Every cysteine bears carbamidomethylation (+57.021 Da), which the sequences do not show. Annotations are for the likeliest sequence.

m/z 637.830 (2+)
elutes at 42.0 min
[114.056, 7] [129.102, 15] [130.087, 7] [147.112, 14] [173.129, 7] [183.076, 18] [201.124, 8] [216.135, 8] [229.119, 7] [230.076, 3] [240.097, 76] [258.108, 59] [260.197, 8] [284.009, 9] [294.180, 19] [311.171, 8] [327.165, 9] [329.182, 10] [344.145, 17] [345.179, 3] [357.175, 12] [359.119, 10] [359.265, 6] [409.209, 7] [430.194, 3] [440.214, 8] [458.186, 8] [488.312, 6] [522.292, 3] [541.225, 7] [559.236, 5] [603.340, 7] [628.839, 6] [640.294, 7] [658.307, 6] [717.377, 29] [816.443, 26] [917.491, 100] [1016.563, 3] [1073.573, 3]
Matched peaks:
y8	917.491
y6	717.377
y7	816.443
internal DEV	344.145
y1-H2O	129.102
y1	147.112
internal NDE	359.119
y2	260.197
internal VNDE	458.186
y1-NH3	130.087
y5	603.340
y4	488.312
y3	359.265
internal TVND	430.194
y9	1016.563
y10	1073.573
internal SGVT	345.179
ID: [+43.0058]-ASGVTVNDEVIK
Confidence in the match: 99%
Mods: carbamylation on the N-terminus
Formula: C53H91N15O21
Theoretical neutral mass: 1273.6514 Da
Matched intensity: 46%
Species: Homo sapiens
Measured neutral mass: 1273.645 Da
Stretches of unproven order: A1-S2

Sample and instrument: The biological material was derived from Homo sapiens. Enzymatic digestion was performed using trypsin. The fragmentation method was HCD.